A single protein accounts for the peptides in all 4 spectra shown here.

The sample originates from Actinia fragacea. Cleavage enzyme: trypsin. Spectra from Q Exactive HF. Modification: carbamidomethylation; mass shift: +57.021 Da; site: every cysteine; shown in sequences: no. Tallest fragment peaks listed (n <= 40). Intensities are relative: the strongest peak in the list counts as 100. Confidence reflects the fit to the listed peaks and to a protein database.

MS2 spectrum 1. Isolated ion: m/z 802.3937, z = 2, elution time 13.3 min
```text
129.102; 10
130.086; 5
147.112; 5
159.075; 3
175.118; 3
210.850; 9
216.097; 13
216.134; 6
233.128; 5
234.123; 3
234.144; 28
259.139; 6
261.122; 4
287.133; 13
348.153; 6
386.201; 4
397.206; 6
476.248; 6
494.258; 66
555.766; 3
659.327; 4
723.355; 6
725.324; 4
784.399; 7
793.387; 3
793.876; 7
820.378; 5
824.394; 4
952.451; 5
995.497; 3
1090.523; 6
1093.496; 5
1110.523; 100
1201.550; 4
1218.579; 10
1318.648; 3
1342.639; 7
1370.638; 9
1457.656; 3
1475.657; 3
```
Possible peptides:
- SAGAVQNRPNDPYSK (99%)
Ions assigned: y(1)-H2O (129.102), y(1)-NH3 (130.086), y(1) (147.112), b(2) (159.075), b(3) (216.097), y(2)-H2O (216.134), PY-CO internal (233.128), y(2) (234.144), a(4) (259.139), PY internal (261.122), b(4) (287.133), PYS internal (348.153), b(5) (386.201), y(3) (397.206), y(4)-H2O (476.248), y(4) (494.258), b(11)++ (555.766), y(11)++ (659.327), y(13)++ (723.355), b(8) (784.399), prec-H2O++ (793.387), prec-NH3++ (793.876), y(7) (820.378), b(10) (995.497), y(9) (1090.523), b(11)-NH3 (1093.496), b(11) (1110.523), y(10)-NH3 (1201.550), y(10) (1218.579), a(13) (1342.639), b(13) (1370.638), b(14) (1457.656)

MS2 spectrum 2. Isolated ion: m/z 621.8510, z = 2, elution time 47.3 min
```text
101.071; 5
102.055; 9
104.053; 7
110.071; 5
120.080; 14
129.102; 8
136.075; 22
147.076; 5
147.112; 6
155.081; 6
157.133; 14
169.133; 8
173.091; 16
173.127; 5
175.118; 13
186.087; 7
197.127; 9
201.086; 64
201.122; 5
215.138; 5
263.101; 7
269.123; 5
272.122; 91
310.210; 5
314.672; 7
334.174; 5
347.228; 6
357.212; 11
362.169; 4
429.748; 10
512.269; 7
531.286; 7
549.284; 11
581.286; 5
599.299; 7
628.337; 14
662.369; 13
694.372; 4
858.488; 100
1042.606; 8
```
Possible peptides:
- AEAIPVISDSIK (99%)
Ions assigned: imm E (102.055), y(1)-H2O (129.102), y(1) (147.112), PV-CO internal (169.133), a(2) (173.091), IS-CO internal (173.127), PV internal (197.127), b(2) (201.086), IS internal (201.122), b(3) (272.122), IPV internal (310.210), y(3) (347.228), y(8)++ (429.748), PVISD internal (512.269), y(5) (549.284), PVISDS internal (599.299), y(6) (662.369), y(8) (858.488), y(10) (1042.606)

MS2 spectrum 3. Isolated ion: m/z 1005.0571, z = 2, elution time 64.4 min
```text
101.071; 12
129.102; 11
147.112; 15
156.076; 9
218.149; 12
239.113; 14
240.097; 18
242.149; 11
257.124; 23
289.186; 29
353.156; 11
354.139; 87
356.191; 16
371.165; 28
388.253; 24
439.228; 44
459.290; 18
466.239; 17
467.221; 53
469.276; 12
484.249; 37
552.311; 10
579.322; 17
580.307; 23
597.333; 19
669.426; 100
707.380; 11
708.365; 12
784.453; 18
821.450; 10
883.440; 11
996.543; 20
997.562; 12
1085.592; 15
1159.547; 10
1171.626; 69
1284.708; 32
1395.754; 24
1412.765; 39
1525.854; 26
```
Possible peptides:
- QQNLIQISSNVDPLAVAAK (99%)
Ions assigned: a(1) (101.071), y(1)-H2O (129.102), y(1) (147.112), y(2) (218.149), b(2)-H2O (239.113), b(2)-NH3 (240.097), IQ internal (242.149), b(2) (257.124), y(3) (289.186), b(3)-H2O (353.156), b(3)-NH3 (354.139), QNL internal (356.191), b(3) (371.165), y(4) (388.253), y(5) (459.290), b(4)-H2O (466.239), b(4)-NH3 (467.221), QNLI internal (469.276), b(4) (484.249), b(5)-H2O (579.322), b(5)-NH3 (580.307), b(5) (597.333), y(7) (669.426), b(6)-H2O (707.380), b(6)-NH3 (708.365), y(8) (784.453), b(7)-NH3 (821.450), prec-NH3++ (996.543), y(10) (997.562), y(12) (1171.626), y(13) (1284.708), y(14) (1412.765), y(15) (1525.854)

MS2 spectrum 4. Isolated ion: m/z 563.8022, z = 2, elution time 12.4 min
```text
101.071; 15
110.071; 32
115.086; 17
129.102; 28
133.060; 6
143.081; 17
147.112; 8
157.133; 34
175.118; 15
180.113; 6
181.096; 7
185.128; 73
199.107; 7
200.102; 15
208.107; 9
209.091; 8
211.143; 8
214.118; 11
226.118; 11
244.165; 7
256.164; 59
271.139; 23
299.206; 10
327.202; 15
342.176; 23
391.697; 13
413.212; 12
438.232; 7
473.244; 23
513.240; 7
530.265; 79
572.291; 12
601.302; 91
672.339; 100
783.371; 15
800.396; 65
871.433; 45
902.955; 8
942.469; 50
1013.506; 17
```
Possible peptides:
- IAAAQAAGPSNR (99%)
Ions assigned: imm Q (101.071), AA-CO internal (115.086), AA internal (143.081), a(2) (157.133), y(1) (175.118), b(2) (185.128), AQ internal (200.102), AAA internal (214.118), AGP internal (226.118), b(3) (256.164), AAQ internal (271.139), a(4) (299.206), b(4) (327.202), AAAQ internal (342.176), y(8)-H2O++ (391.697), b(5)-NH3 (438.232), y(4) (473.244), y(5)-NH3 (513.240), y(5) (530.265), y(6) (601.302), y(7) (672.339), y(8)-NH3 (783.371), y(8) (800.396), y(9) (871.433), y(10) (942.469), y(11) (1013.506)

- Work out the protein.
  Talin-2-like (LOC116304195, A0A6P8IU60, Actinia tenebrosa).